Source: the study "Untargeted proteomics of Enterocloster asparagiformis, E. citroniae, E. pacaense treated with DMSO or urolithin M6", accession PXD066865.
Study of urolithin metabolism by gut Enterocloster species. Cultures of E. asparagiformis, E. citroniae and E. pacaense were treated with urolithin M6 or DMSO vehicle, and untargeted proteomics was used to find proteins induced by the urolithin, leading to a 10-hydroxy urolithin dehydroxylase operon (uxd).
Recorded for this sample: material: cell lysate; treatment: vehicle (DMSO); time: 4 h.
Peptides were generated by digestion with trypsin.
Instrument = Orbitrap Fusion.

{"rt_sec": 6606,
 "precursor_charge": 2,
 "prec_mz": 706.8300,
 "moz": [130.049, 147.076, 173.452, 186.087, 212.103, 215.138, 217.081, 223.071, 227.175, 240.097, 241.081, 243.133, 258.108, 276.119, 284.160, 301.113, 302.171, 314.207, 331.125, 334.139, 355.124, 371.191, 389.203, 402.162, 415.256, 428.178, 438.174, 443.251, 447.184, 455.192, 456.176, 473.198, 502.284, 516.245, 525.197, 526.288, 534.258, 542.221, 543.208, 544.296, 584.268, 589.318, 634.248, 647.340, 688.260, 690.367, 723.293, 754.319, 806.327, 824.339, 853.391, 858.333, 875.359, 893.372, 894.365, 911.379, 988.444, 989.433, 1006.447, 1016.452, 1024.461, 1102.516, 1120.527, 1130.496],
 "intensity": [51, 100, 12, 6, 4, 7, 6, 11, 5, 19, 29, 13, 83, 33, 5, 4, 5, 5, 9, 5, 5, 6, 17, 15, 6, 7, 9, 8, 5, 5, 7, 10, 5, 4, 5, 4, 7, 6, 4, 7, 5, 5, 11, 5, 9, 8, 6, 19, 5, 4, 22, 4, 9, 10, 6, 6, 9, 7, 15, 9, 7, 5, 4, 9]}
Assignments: 130.049: y1-NH3; 147.076: y1; 186.087: internal NA; 215.138: internal LE-CO; 217.081: b2; 227.175: internal LL; 243.133: internal LE; 258.108: y2-H2O; 276.119: y2; 284.160: internal TSL-H2O; 301.113: internal DNA; 302.171: internal TSL; 314.207: internal SLL; 331.125: b3; 371.191: y3-H2O; 389.203: y3; 402.162: b4; 415.256: internal TSLL; 443.251: internal SLLE; 455.192: b5-H2O; 456.176: b5-NH3; 473.198: b5; 502.284: y4; 542.221: b6-H2O; 543.208: b6-NH3; 589.318: y5; 690.367: y6; 723.293: b7; 806.327: b8-H2O; 824.339: b8; 893.372: b9-H2O; 911.379: b9; 1006.447: b10-H2O; 1024.461: b10; 1120.527: b11-NH3
Possible peptides: {"TDNAASYTSLLEQ": "secure, 99%"}
Modified residues: none; Chemical formula: C59H93N15O25; Precursor error: -0.9 ppm; Bonds covered: 10 of 12; Neutral mass: 1411.645 Da